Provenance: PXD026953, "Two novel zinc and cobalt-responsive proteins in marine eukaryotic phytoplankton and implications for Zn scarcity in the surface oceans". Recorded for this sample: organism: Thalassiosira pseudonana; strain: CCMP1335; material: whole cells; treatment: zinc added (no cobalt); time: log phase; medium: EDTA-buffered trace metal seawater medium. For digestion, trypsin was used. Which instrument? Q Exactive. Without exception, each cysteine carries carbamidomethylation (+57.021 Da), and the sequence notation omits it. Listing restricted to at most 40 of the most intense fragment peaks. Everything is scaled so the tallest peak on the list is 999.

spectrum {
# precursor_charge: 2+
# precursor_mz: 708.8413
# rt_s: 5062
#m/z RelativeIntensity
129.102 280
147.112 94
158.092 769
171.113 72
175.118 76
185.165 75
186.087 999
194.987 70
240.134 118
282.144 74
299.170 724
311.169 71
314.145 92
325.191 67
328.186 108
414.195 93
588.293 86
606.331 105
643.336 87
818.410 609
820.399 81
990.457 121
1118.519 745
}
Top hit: NAIGAGDPDASIGMK
Confidence: 90%
Runners-up: none
PTMs: none
Chemical formula: C58H97N17O22S
Calculated monoisotopic mass: 1415.6715 Da
Error: -2.4 ppm
Matched intensity: 82%
Backbone bonds with an ion: 6 of 14
Neutral mass: 1415.668 Da
Ions assigned: 129.102 = y1-H2O, 147.112 = y1, 158.092 = a2, 171.113 = int(IG), 186.087 = b2, 282.144 = b3-NH3, 299.170 = b3, 606.331 = y6, 818.410 = y8, 990.457 = y10, 1118.519 = y12